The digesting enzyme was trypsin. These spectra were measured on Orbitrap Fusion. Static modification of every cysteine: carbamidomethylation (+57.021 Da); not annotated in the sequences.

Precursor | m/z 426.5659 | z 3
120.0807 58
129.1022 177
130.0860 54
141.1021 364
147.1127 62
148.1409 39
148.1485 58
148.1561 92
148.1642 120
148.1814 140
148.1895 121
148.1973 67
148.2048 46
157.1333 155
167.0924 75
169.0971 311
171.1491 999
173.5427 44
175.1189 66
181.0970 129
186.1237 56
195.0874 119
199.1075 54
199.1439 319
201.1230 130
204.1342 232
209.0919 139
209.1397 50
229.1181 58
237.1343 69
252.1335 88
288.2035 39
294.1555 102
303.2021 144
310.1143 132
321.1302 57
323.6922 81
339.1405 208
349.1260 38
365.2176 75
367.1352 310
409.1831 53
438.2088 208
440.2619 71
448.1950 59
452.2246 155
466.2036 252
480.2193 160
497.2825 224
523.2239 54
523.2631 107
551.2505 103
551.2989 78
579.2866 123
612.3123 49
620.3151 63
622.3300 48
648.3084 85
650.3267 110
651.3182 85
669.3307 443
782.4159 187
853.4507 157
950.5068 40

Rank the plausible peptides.
VVEPALGN(deam)GHVGK (0.99)

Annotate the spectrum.
y1-H2O (129.1022); y1-NH3 (130.0860); y1 (147.1127); a2 (171.1491); y2-H2O (186.1237); b2 (199.1439); y2 (204.1342); internal-GHV (294.1555); y3 (303.2021); internal-N(deam)GH (310.1143); internal-GN(deam)GH (367.1352); internal-N(deam)GHV (409.1831); y4 (440.2619); y5 (497.2825); y6 (612.3123); y7 (669.3307); y8 (782.4159); y9 (853.4507); y10 (950.5068)

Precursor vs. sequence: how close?
The error is -1.3 ppm, given a calculated m/z of 426.5665.

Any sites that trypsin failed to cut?
None.